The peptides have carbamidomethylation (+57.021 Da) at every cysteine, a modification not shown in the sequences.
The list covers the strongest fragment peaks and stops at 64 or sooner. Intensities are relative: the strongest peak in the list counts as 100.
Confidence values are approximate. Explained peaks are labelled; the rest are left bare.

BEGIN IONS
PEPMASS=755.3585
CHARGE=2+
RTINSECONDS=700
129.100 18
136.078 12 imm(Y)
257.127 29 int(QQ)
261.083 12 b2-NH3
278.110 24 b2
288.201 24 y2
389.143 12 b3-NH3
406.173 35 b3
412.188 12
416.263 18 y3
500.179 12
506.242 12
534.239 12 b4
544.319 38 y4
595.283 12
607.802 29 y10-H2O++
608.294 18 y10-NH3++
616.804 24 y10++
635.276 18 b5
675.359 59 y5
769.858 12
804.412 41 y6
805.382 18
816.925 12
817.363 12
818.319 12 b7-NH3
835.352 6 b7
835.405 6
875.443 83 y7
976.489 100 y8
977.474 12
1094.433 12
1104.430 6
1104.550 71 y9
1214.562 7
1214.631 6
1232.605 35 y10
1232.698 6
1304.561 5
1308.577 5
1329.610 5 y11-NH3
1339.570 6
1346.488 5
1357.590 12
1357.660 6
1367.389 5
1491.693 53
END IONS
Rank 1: YNQQTAEMQQIR (99%)
Precursor mass error: -1.1 ppm
Explained intensity: 73%
Backbone bonds with an ion: 9 of 11
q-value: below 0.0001
Neutral mass: 1508.702 Da
Stretches of unproven order: Y1-N2, I11-R12

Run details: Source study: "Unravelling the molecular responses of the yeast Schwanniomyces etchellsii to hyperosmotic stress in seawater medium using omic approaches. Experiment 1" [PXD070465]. Peptides were generated by digestion with trypsin. Measurements were performed with TripleTOF 6600+ as the instrument.